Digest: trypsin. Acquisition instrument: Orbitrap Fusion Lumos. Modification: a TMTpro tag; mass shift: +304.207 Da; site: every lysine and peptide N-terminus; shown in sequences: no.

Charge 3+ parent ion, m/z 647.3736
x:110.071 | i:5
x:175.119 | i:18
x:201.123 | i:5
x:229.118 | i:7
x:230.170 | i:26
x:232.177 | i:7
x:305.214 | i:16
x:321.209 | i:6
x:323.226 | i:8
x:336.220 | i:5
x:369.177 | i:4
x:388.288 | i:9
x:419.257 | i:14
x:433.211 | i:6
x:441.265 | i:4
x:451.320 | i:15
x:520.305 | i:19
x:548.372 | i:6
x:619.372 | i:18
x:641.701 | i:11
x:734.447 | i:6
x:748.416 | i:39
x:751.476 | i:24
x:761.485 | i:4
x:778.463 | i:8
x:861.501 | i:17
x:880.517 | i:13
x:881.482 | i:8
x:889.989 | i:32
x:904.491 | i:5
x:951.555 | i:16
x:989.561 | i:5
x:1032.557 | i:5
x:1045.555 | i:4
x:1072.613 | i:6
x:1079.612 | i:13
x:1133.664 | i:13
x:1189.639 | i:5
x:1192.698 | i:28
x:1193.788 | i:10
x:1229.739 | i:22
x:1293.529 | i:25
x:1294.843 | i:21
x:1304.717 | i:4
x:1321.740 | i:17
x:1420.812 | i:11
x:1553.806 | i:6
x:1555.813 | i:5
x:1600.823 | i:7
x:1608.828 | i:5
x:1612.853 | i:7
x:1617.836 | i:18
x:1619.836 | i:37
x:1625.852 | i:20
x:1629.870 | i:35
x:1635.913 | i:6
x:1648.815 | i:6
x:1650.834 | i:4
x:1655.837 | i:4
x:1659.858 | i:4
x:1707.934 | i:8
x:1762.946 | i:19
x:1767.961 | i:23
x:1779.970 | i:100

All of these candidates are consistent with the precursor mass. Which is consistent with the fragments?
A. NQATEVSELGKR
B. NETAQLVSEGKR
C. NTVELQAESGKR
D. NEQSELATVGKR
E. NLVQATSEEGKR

C (NTVELQAESGKR). Ion matches (b and y): 2 for A, 3 for B, 15 for C, 2 for D and 2 for E.

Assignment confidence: confident, 99%
Marked peaks: 175.119 = y1, 751.476 = y4, 880.517 = y5, 951.555 = y6, 1079.612 = y7, 1192.698 = y8, 1321.740 = y9, 1420.812 = y10, 419.257 = b1, 520.305 = b2, 619.372 = b3, 748.416 = b4, 861.501 = b5, 989.561 = b6, 1189.639 = b8, 734.447 = y4-NH3, 1304.717 = y9-NH3, 641.701 = precursor-NH3 3+, 305.214 = whole tag